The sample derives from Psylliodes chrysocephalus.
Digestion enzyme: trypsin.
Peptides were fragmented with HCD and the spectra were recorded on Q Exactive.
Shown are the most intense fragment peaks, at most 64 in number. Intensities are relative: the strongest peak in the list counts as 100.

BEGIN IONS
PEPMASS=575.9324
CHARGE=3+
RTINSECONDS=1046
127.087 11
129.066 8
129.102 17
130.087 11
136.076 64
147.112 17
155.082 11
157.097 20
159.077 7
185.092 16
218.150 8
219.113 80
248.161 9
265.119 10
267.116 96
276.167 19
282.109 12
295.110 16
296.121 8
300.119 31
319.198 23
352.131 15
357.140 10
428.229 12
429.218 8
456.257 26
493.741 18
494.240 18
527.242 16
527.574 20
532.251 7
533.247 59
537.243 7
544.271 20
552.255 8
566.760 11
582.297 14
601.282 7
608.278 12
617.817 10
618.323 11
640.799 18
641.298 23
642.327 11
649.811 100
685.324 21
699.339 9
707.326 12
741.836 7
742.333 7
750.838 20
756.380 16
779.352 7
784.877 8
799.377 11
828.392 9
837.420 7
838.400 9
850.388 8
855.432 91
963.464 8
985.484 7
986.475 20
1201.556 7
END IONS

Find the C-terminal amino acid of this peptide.
Residue: lysine (K).

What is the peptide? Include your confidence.
AGPSDPSEQTNWHTAK
Chance of being right: 0.99
Competing matches: none found

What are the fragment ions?
129.066 -> b2 | 129.102 -> y1-H2O | 130.087 -> y1-NH3 | 147.112 -> y1 | 218.150 -> y2 | 282.109 -> internal PSD-H2O | 300.119 -> internal PSD | 319.198 -> y3 | 357.140 -> internal GPSD | 429.218 -> y7²⁺ | 456.257 -> y4 | 533.247 -> y14³⁺ | 552.255 -> y15³⁺ | 601.282 -> y10²⁺ | 640.799 -> y11-H2O²⁺ | 641.298 -> y11-NH3²⁺ | 649.811 -> y11²⁺ | 707.326 -> y12²⁺ | 741.836 -> y13-H2O²⁺ | 742.333 -> y13-NH3²⁺ | 750.838 -> y13²⁺ | 756.380 -> y6 | 985.484 -> y8 | 1201.556 -> y10